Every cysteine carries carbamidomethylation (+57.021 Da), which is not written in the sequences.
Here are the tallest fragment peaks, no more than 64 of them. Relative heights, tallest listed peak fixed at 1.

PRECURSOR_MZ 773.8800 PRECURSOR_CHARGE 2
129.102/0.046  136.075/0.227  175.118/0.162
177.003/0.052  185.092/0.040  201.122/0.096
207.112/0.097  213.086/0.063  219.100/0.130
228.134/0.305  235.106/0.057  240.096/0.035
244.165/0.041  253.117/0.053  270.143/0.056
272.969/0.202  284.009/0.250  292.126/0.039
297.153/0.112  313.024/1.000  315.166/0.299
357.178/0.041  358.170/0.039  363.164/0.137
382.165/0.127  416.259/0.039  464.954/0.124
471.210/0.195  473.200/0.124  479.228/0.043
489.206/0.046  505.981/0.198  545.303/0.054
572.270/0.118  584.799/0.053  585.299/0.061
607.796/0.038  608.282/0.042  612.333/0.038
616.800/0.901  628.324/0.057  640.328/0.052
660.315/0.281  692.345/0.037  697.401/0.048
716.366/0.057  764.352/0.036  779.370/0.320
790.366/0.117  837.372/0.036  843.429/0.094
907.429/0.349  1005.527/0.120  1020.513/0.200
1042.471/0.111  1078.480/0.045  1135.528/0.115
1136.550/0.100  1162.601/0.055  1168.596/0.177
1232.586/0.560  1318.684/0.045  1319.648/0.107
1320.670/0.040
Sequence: GGLSPDLQSM[+15.9949]EQIR
Posterior probability: 99%
Chemical formula: C63H107N19O24S
Precursor mass error: -0.2 ppm
Explained intensity: 49%
What each peak is: y1 = 175.118; int. SP = 185.092; int. LS = 201.122; int. PD = 213.086; b3 = 228.134; b4-18 = 297.153; b4 = 315.166; int. DLQ = 357.178; y3 = 416.259; y4 = 545.303; y10-64^2+ = 584.799; y10-64^2+ M+1 = 585.299; y10-18^2+ = 607.796; y10-17^2+ = 608.282; a7 = 612.333; y10^2+ = 616.800; b7 = 640.328; y11^2+ = 660.315; y6 = 779.370; y7-64 = 843.429; y7 = 907.429; y8 = 1020.513; y10-64 = 1168.596; y10 = 1232.586

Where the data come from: The sample is from Homo sapiens. The fragments were produced by HCD.